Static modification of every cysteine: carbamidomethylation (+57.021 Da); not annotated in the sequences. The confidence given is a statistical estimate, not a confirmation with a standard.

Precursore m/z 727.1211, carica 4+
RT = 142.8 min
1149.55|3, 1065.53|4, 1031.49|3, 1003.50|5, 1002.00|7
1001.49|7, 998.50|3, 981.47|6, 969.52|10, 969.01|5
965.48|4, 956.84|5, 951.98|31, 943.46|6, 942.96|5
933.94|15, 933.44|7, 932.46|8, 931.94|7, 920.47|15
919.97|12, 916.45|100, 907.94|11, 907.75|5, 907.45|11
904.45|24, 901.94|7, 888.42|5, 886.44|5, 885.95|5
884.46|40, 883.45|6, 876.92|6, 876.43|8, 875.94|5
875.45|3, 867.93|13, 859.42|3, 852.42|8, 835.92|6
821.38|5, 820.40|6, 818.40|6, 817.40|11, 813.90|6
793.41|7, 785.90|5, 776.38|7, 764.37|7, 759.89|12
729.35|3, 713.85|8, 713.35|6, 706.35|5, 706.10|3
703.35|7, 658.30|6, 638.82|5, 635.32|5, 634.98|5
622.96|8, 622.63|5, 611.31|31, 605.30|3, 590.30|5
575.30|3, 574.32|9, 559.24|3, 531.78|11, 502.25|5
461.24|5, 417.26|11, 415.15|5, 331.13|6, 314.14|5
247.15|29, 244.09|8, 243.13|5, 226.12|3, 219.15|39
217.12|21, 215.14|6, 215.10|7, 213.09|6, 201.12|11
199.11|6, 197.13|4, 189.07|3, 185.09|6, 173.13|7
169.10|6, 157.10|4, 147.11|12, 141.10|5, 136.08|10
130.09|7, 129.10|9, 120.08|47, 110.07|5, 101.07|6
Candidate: FVVDLSDQVAPTDIEEGM(ox)RVGVDRNK - high
Mods: oxidation on M18
Elemental formula: C123H201N35O44S
Calculated monoisotopic mass: 2904.4287 Da
Precursor error: +9.1 ppm
Intensity explained: 65%
Order not shown by the fragments: F1-V2, V3-D4, S6-D7, E16-D23, R24-N25
Identified fragments:
imm Q 101.07
imm F 120.08
y1-H2O 129.10
y1-NH3 130.09
AP-CO internal 141.10
y1 147.11
VG internal 157.10
AP internal 169.10
LS-CO internal 173.13
PT internal 199.11
LS internal 201.12
VD internal 215.10
IE-CO internal 215.14
a2 219.15
IE internal 243.13
DQ internal 244.09
b2 247.15
PTD internal 314.14
SDQ internal 331.13
y3 417.26
b4 461.24
b5 574.32
y16+++ 611.31
y17+++ 634.98
y11++ 638.82
y12++ 703.35
y13++ 759.89
b7 776.38
y14++ 817.40
y15-NH3++ 859.42
y15++ 867.93
y16-CH4SO++ 884.46
b8-H2O 886.44
b8 904.45
y16-H2O++ 907.45
y16-NH3++ 907.94
y16++ 916.45
y17-CH4SO++ 919.97
y17-CH4SO++ M+1 920.47
y17-H2O++ 942.96
y17-NH3++ 943.46
y17++ 951.98
y18++ 1001.49
b9 1003.50
y19++ 1065.53

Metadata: Taxonomy: Homo sapiens. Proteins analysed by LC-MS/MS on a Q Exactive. The sample: method: Q Exactive, LC-MS/MS. The digesting enzyme was trypsin. Fragmentation by HCD.